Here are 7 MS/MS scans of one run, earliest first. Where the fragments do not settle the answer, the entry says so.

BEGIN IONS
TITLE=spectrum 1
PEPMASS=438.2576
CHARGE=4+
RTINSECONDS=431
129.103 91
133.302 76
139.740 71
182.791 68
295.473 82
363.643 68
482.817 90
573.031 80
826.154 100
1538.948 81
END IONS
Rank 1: unidentified

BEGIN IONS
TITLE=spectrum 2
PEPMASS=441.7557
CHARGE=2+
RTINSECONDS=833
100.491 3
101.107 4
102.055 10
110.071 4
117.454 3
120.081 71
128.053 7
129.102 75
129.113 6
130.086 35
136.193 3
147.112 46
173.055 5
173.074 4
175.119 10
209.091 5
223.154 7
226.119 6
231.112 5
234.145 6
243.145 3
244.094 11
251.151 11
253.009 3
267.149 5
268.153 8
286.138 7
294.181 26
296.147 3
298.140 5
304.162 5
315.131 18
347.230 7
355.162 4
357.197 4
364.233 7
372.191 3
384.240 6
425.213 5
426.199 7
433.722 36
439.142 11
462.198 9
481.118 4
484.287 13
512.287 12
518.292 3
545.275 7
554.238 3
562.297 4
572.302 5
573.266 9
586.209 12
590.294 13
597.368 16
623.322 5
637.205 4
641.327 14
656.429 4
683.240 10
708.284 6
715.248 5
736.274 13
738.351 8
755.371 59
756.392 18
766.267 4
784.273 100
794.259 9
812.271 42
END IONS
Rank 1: DGLIHISK (95%)
Monoisotopic mass: 881.4971 Da
Bonds covered: 7 of 7
Source protein: Polyribonucleotide nucleotidyltransferase (pnp, A0A4P9C4Q7)
Location: 642-649
Labelled peaks: 129.10 y1-H2O; 147.11 y1; 130.09 y1-NH3; 597.37 y5; 484.29 y4; 347.23 y3; 286.14 b3; 384.24 y7²⁺; 234.15 y2; 173.06 b2; 101.11 imm(K); 110.07 imm(H)

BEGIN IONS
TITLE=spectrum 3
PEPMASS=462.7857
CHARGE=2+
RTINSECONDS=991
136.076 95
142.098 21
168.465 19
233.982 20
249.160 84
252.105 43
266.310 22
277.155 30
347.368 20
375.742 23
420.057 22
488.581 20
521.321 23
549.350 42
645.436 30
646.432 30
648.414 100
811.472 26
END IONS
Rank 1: IYVVFRK (70%)
Labelled peaks: 648.41 y5; 136.08 imm(Y); 249.16 a2; 549.35 y4; 277.16 b2; 811.47 y6

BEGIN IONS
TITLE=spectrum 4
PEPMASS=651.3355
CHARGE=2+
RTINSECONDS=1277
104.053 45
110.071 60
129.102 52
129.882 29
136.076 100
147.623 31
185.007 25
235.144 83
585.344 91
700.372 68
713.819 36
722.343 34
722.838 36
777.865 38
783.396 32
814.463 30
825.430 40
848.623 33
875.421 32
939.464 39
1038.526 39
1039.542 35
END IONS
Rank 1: no confident match

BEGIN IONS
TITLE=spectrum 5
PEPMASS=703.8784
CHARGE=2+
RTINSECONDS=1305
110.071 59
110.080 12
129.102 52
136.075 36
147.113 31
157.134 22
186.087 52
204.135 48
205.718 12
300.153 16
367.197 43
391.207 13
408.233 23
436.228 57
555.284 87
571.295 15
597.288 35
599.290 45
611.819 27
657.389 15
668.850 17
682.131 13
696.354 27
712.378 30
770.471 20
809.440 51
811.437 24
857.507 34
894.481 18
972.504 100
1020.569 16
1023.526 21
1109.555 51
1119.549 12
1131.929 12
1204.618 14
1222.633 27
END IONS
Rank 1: LADSYSIVNTPVK (98%)
Monoisotopic mass: 1405.7453 Da
Bonds covered: 7 of 12
Source protein: PRC-barrel domain-containing protein (CPZ25_008960, A0A4P9C7N3)
Location: 83-95
Labelled peaks: 129.10 y1-H2O; 136.08 imm(Y); 857.51 y8; 147.11 y1; 611.82 y11²⁺; 1222.63 y11; 157.13 a2; 770.47 y7; 300.15 b3; 1020.57 y9; 657.39 y6; 1204.62 y11-H2O
Another precursor seems to contribute: ANIHYLVTEYGK, charge 2, m/z 704.37; its peaks: 186.09 b2; 204.14 y2; 367.20 y3; 436.23 b4; 597.29 y5; 599.29 b5; 696.35 y6; 712.38 b6; 809.44 y7; 972.50 y8; 1109.56 y9

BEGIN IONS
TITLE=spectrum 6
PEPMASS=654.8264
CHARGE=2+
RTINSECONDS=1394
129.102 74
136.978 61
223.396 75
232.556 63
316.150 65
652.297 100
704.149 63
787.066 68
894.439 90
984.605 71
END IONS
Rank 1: DVTVELYGEAGR (55%)
Labelled peaks: 652.30 y6; 894.44 y8; 316.15 b3

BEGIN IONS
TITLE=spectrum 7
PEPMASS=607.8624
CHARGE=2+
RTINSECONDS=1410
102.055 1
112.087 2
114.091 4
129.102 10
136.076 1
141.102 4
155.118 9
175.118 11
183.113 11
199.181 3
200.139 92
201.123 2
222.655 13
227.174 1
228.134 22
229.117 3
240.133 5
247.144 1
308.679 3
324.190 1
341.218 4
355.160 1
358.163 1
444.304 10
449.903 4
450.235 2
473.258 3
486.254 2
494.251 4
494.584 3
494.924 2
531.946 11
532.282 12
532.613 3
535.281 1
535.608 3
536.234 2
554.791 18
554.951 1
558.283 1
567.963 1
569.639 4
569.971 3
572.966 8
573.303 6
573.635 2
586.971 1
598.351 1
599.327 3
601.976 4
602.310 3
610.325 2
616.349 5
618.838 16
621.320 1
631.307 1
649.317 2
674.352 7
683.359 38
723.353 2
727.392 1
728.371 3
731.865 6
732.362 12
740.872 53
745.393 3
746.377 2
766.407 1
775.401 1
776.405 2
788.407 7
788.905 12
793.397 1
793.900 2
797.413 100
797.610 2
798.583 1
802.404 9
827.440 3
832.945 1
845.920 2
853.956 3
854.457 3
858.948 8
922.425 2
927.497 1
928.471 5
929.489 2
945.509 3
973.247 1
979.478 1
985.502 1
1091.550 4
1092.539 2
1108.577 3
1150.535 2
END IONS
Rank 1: unidentified
Several fragments fit a peptide of similar m/z: NILDEKYTVEGDLRR, charge 3, m/z 607.65; its peaks: 175.12 y1; 228.13 b2; 341.22 b3; 444.30 y3; 616.35 y5; 745.39 y6; 945.51 y8; 1108.58 y9

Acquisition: Source species: Eubacterium maltosivorans. Eubacterium maltosivorans, a human gut bacterium, was grown on different quaternary amines (carnitine, choline, betaine) and a further condition to identify proteins such as trimethylamine methyltransferases and bacterial microcompartment proteins involved in their degradation. Each condition was done in two biological replicates and analysed by shotgun proteomics. Conditions of this sample: material: cells; medium: basal medium with 2.5 g/L peptone and 2.5 g/L yeast extract; treatment: carnitine; dose: 20 mM; time: late exponential phase. Protease for the digest: trypsin. Setup: Orbitrap Exploris 480, HCD.